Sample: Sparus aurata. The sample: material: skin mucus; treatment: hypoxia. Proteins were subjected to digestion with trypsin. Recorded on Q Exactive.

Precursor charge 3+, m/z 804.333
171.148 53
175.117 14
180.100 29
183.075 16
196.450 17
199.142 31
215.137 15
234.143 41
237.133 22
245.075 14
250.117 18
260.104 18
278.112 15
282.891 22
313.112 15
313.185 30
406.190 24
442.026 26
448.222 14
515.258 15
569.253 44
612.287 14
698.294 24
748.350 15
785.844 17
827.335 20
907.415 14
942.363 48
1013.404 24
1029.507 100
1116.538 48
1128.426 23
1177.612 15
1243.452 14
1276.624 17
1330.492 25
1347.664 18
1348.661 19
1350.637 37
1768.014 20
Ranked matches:
1) VVNYSQFNESDDADEEYGDSK (0.99)
Molecular formula: C101H143N25O44
Share of listed intensity explained: 45%
Bonds covered: 12 of 20
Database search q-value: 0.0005
Taxon: Sparus aurata
Observed mass: 2409.977 Da
Order taken from the database: Y4-E9, G18-D19, S20-K21
What each peak is:
mz,ion
171.148,a2
199.142,b2
234.143,y2
245.075,internal-DE
250.117,internal-NY-28
278.112,internal-NY
313.185,b3
406.190,y4
569.253,y5
698.294,y6
827.335,y7
942.363,y8
1013.404,y9
1128.426,y10
1243.452,y11
1330.492,y12